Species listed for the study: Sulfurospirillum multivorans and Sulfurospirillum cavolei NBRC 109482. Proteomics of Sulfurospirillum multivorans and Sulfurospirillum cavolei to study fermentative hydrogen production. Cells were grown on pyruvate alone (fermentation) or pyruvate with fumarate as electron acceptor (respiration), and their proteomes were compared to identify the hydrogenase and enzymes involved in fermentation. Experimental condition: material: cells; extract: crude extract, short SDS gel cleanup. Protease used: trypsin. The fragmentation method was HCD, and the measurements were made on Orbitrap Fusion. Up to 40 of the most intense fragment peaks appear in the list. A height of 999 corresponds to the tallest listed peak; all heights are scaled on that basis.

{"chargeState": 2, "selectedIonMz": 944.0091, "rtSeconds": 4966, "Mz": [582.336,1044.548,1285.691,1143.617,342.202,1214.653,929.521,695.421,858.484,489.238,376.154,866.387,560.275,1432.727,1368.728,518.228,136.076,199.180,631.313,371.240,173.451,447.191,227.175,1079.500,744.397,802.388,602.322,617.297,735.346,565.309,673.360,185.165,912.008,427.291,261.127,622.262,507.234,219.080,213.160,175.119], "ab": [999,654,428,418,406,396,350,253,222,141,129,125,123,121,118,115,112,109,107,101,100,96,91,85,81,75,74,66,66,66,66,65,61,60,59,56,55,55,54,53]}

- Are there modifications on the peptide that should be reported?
  Yes, it carries oxidation on M5.

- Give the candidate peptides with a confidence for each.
  ILDLM(ox)AAVDAYIPNPVR - 99%

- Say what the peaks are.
  136.076  imm. Y
175.119  y1
199.180  a2
219.080  internal-M(ox)A
227.175  b2
261.127  internal-LM(ox)
342.202  b3
371.240  y3
376.154  internal-DLM(ox)
447.191  internal-DLM(ox)A
489.238  internal-LDLM(ox)
565.309  y5-NH3
582.336  y5
602.322  b5
673.360  b6
695.421  y6
744.397  b7
858.484  y7
912.008  precursor-CH4SO^2+
929.521  y8
1044.548  y9
1143.617  y10
1214.653  y11
1285.691  y12
1368.728  y13-CH4SO
1432.727  y13

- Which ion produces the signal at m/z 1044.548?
  The signal at m/z 1044.548 is annotated y9: the last 9 residues (DAYIPNPVR), charge 1+.

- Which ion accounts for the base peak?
  The ion observed at m/z 582.336 is y5. It represents the last 5 residues (PNPVR), charge 1+.